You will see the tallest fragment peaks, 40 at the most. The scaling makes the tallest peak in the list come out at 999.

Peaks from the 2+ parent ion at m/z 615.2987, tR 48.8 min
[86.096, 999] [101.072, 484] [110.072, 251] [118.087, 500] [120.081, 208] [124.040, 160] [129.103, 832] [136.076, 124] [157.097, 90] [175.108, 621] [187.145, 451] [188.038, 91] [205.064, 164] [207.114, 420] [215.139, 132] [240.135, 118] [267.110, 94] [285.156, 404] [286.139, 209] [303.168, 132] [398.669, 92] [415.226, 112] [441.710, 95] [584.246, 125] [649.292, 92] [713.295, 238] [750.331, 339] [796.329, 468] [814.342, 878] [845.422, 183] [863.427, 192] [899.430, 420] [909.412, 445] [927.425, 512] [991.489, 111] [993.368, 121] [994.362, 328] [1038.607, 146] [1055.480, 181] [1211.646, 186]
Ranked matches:
  GM[+15.9949]LEHETIQGV [firm]
PTMs: oxidation on M2; Theoretical neutral mass: 1228.5758 Da; Share of listed intensity explained: 71%; Bond coverage: 7 of 10; Species: Homo sapiens; Precursor neutral mass: 1228.583 Da
Explained peaks: 86.096: imm(L/I), 101.072: imm(Q), 110.072: imm(H), 118.087: y1, 157.097: y2-H2O, 175.108: y2, 187.145: int(TI-CO), 205.064: b2, 215.139: int(TI), 267.110: int(EH), 285.156: y3-H2O, 286.139: y3-NH3, 303.168: y3, 398.669: b7-H2O(2+), 584.246: b5, 649.292: b6-CH4SO, 713.295: b6, 796.329: b7-H2O, 814.342: b7, 863.427: b8-CH4SO, 899.430: a8, 909.412: b8-H2O, 927.425: b8, 991.489: b9-CH4SO, 1055.480: b9

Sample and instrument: Source species: Homo sapiens. Sample details: extract: MHC class I immunoprecipitated peptides. The peptides were not produced by a protease digestion step. Mass spectrometer used: orbitrap.